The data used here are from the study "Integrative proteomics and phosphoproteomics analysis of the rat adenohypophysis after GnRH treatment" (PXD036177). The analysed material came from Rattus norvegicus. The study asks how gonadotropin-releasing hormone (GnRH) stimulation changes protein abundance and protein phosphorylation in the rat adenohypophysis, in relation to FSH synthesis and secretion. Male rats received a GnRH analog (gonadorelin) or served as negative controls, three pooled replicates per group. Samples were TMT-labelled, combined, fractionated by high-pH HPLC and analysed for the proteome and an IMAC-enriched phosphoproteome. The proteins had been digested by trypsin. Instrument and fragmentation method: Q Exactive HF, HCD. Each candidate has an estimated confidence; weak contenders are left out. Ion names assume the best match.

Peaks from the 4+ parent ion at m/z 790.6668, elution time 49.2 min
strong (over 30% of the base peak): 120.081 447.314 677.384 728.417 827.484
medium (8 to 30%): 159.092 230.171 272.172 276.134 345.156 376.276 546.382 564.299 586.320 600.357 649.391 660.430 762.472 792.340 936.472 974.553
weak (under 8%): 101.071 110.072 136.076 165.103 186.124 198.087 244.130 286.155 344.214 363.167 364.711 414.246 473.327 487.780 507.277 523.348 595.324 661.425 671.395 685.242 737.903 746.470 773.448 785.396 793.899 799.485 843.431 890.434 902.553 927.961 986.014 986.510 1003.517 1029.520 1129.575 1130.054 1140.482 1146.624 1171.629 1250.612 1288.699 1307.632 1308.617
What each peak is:
m/z 376.276: y1
m/z 447.314: y2
m/z 546.382: y3
m/z 660.430: y4
m/z 902.553: y6
m/z 1146.624: y8
m/z 793.899: y12²⁺
m/z 843.431: y13²⁺
m/z 936.472: y14²⁺
m/z 986.014: y15²⁺
m/z 1029.520: y16²⁺
m/z 600.357: b4
m/z 671.395: b5
m/z 728.417: b6
m/z 827.484: b7
m/z 974.553: b8
m/z 1250.612: b21²⁺
m/z 1307.632: b22²⁺
m/z 927.961: y14-NH3²⁺
m/z 1171.629: b10-H2O
m/z 799.485: a7
m/z 276.134: internal FQ
m/z 286.155: internal VW
m/z 345.156: internal FQS-H2O
m/z 363.167: internal FQS
m/z 101.071: imm(Q)
m/z 110.072: imm(H)
m/z 120.081: imm(F)
m/z 159.092: imm(W)
m/z 230.171: tag ion
m/z 986.510: y15²⁺ isotope
Top hit: [TMT6plex]-AALDAGVFQSVWVSTDHDEIENVAK[TMT6plex], very strong
Monoisotopic mass: 3158.6290 Da
Mass error: +2.9 ppm
Taxon: Rattus norvegicus
Observed mass: 3158.638 Da